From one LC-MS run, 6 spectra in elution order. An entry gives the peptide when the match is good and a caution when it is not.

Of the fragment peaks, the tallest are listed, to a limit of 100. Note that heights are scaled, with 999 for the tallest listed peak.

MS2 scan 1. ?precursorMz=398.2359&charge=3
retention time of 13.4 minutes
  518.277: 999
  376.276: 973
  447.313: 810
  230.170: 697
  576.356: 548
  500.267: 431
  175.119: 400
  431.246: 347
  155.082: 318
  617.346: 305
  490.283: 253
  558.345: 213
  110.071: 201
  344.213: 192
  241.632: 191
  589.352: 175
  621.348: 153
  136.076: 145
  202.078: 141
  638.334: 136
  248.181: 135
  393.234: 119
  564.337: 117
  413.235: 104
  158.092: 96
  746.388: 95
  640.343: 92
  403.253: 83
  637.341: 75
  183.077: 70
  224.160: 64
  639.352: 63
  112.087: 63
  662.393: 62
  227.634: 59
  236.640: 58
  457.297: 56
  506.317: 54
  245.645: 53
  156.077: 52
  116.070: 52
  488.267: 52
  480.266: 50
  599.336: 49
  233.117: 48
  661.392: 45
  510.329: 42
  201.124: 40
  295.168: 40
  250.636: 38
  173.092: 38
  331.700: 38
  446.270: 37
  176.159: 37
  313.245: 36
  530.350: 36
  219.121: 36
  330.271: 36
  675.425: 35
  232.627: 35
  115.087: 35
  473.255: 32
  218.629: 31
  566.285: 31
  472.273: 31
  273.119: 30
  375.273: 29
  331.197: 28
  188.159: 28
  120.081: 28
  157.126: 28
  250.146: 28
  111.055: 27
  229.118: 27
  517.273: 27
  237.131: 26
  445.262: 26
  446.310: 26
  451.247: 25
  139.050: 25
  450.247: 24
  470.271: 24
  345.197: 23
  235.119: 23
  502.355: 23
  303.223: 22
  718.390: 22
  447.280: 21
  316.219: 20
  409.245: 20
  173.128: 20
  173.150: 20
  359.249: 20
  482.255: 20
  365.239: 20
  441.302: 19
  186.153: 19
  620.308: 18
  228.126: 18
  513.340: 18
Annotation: 376.276: y1 | 447.313: y2 | 224.160: y2++ | 576.356: y3 | 675.425: y4 | 344.213: b1 | 431.246: b2 | 518.277: b3 | 617.346: b4 | 746.388: b5 | 359.249: y1-NH3 | 558.345: y3-H2O | 413.235: b2-H2O | 500.267: b3-H2O | 599.336: b4-H2O | 316.219: a1 | 403.253: a2 | 490.283: a3 | 589.352: a4 | 718.390: a5 | 201.124: internal VE-CO | 229.118: internal VE | 230.170: whole tag
Candidate peptides:
#1 (tmt)-NSSVEAK(tmt) [0.90]
PTMs: a TMT 6/10/11-plex tag on the N-terminus and a TMT 6/10/11-plex tag on K7
Calculated mass: 1191.6865 Da
Precursor mass error: -0.5 ppm

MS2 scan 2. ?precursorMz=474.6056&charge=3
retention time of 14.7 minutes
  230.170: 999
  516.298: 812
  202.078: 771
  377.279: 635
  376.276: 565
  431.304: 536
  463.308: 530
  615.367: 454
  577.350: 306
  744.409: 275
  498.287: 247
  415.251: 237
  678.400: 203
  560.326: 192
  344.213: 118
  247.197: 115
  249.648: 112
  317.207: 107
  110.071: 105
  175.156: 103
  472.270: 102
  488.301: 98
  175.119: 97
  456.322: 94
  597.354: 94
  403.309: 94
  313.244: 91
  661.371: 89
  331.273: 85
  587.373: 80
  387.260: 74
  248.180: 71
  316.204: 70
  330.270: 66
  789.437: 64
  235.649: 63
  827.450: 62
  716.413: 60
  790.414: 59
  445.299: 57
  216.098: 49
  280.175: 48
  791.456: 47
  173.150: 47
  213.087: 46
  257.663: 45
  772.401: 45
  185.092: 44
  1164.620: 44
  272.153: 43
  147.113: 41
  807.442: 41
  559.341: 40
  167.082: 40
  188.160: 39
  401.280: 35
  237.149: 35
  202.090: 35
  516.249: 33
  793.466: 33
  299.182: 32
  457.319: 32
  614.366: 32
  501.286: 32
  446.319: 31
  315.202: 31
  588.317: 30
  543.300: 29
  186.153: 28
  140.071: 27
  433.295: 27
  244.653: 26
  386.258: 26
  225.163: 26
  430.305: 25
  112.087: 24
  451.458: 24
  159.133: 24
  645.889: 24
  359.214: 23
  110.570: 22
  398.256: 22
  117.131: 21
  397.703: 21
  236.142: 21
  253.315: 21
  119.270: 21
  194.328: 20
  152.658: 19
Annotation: 376.276: y1 | 463.308: y2 | 577.350: y3 | 678.400: y4 | 807.442: y5 | 344.213: b1 | 415.251: b2 | 516.298: b3 | 615.367: b4 | 744.409: b5 | 445.299: y2-H2O | 559.341: y3-H2O | 560.326: y3-NH3 | 280.175: y3-H2O++ | 661.371: y4-NH3 | 789.437: y5-H2O | 790.414: y5-NH3 | 498.287: b3-H2O | 597.354: b4-H2O | 827.450: b6-H2O | 387.260: a2 | 488.301: a3 | 587.373: a4 | 716.413: a5 | 216.098: internal TN | 230.170: whole tag
Candidate peptides:
#1 (tmt)-NATVETNSK(tmt) [0.99]
PTMs: a TMT 6/10/11-plex tag on the N-terminus and a TMT 6/10/11-plex tag on K9
Calculated mass: 1420.7928 Da
Precursor mass error: +1.6 ppm

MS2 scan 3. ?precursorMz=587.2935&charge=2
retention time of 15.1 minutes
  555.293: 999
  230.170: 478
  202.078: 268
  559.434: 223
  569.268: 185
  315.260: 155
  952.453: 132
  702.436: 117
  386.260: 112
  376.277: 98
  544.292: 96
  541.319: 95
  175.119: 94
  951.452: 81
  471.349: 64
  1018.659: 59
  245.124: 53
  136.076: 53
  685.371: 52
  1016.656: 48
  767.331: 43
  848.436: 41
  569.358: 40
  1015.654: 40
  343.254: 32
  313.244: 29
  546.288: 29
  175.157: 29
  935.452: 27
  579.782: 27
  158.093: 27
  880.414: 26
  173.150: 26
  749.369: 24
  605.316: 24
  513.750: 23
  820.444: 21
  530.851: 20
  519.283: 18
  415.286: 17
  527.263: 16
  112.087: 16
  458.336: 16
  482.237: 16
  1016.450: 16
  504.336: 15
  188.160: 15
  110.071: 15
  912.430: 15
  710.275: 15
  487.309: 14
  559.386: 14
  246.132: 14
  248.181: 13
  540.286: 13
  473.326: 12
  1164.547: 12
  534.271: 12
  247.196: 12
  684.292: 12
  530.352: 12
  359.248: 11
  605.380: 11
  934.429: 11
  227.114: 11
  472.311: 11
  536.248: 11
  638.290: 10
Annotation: 175.119: y1 | 482.237: y4 | 569.268: y5 | 684.292: y6 | 343.254: b1 | 605.316: b3 | 749.369: b5 | 912.430: b6 | 158.093: y1-NH3 | 245.124: y2-NH3 | 767.331: y7-CH4SO | 541.319: b3-CH4SO | 685.371: b5-CH4SO | 848.436: b6-CH4SO | 315.260: a1 | 555.293: prec-CH4SO++ | 112.087: Imm-R-NH3 | 136.076: Imm-Y | 230.170: whole tag
Candidate peptides:
#1 (tmt)-IM(ox)DSGYSR [0.95]
PTMs: a TMT 6/10/11-plex tag on the N-terminus and oxidation on M2
Calculated mass: 1172.5699 Da
Precursor mass error: +2.2 ppm

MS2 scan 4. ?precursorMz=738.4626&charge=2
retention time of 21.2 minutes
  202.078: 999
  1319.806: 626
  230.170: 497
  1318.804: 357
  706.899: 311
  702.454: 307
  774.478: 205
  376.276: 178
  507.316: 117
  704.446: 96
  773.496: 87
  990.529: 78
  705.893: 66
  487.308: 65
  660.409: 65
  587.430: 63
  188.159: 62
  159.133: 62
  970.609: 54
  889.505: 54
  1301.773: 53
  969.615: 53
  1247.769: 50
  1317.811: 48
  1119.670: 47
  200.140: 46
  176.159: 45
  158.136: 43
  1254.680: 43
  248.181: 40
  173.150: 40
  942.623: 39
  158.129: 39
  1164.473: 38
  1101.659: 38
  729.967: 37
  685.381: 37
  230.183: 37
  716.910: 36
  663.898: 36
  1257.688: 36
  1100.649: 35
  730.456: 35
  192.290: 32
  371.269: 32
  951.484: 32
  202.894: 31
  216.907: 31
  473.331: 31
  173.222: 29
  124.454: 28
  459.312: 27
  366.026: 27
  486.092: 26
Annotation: 376.276: y1 | 507.316: y2 | 774.478: y5 | 889.505: y6 | 587.430: b1 | 702.454: b2 | 773.496: b3 | 969.615: b5 | 1100.649: b6 | 230.170: whole tag | 970.609: b5 isotope | 1101.659: b6 isotope
Candidate peptides:
#1 (tmt)-K(tmt)DAPVMK(tmt) [0.70]

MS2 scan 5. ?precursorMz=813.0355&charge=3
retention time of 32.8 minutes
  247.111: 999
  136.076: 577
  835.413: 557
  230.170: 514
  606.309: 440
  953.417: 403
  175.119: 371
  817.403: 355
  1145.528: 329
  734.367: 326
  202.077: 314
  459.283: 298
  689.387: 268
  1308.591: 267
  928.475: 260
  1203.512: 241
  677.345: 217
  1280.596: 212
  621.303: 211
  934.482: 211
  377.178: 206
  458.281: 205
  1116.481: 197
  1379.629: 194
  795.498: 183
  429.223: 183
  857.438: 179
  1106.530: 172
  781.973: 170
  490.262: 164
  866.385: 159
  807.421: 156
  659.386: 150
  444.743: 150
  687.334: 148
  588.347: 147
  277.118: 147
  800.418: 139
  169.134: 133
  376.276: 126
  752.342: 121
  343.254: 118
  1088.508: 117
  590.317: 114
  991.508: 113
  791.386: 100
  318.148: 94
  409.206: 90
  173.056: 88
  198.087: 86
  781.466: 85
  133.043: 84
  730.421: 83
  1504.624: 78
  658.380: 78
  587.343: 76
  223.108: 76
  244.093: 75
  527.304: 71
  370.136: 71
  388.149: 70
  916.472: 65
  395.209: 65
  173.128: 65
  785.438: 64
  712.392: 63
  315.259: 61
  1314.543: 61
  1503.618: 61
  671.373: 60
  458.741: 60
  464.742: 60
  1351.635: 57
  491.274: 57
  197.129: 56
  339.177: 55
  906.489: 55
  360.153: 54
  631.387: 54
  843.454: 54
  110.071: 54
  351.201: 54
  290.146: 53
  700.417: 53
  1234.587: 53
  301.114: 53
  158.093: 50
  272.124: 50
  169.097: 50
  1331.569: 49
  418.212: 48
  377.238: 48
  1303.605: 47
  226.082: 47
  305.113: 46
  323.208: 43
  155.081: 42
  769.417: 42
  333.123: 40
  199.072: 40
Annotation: 175.119: y1 | 290.146: y2 | 377.178: y3 | 490.262: y4 | 621.303: y5 | 752.342: y6 | 866.385: y7 | 953.417: y8 | 1116.481: y9 | 1203.512: y10 | 1331.569: y11 | 1503.618: y13 | 377.238: b1 | 606.309: b3 | 677.345: b4 | 734.367: b5 | 835.413: b6 | 934.482: b7 | 991.508: b8 | 1106.530: b9 | 1234.587: b10 | 158.093: y1-NH3 | 360.153: y3-NH3 | 1314.543: y11-NH3 | 817.403: b6-H2O | 916.472: b7-H2O | 1303.605: b11-H2O | 807.421: a6 | 906.489: a7 | 244.093: internal DAG | 272.124: internal VGD | 301.114: internal NDA | 333.123: internal SNM | 388.149: internal GDQS | 136.076: Imm-Y | 230.170: whole tag | 1504.624: y13 isotope
Candidate peptides:
#1 (tmt)-FNDAGTVGDQSYSNMMLSDR [0.99]
PTMs: a TMT 6/10/11-plex tag on the N-terminus
Calculated mass: 2436.0889 Da
Precursor mass error: -1.7 ppm

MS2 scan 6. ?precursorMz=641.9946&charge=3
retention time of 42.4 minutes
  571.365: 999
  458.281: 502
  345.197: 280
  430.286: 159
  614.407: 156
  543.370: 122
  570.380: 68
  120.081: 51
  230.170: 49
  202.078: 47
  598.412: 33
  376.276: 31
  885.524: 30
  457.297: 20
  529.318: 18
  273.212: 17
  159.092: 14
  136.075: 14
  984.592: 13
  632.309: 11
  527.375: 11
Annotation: 632.309: b4 | 273.212: a1 | 120.081: Imm-F | 230.170: whole tag
Candidate peptides:
#1 (tmt)-ASDEMGEAFELLLNR [0.60]

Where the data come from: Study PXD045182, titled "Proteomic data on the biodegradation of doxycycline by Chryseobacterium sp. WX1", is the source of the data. Organism(s): Chryseobacterium sp. P567. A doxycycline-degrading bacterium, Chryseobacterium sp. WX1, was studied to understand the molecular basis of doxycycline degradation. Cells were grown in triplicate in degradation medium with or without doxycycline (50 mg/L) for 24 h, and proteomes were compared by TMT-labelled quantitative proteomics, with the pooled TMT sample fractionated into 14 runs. Recorded for this sample: strain: WX1; material: cells; time: 24 h; medium: doxycycline degradation medium. Enzymatic digestion was performed using trypsin. Instrument: Orbitrap Exploris 480, HCD.